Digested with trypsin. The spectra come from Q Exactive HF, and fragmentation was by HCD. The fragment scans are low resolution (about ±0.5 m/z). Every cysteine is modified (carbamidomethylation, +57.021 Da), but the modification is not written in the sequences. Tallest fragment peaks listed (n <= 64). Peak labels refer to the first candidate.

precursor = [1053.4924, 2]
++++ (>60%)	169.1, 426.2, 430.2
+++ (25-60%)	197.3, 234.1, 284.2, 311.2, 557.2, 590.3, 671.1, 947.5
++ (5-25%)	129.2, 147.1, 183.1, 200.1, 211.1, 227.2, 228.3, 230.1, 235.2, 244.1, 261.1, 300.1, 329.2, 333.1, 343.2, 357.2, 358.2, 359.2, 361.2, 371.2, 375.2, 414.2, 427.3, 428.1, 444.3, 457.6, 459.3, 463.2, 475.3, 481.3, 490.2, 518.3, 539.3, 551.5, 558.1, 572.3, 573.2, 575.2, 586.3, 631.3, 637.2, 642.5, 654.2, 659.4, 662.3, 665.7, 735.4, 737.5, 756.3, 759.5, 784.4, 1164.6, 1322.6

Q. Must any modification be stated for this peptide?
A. Negative.

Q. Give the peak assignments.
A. y1-H2O+ 129.2, y1+ 147.1, a2+ 169.1, b2+ 197.3, y2+ 234.1, b3+ 311.2, y3+ 333.1, b4+ 426.2, b4+ iso1 427.3, y4+ 430.2, b5-H2O+ 539.3, b5+ 557.2, b5+ iso1 558.1, y5-H2O+ 572.3, y5-NH3+ 573.2, y5+ 590.3, b6-NH3+ 654.2, y6+ 737.5, a7+ 756.3, b7+ 784.4, y8+ 947.5, y10+ 1164.6, y12+ 1322.6

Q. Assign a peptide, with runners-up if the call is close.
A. PVNDMNIASGCPLFCPVSK
Match probability: 99%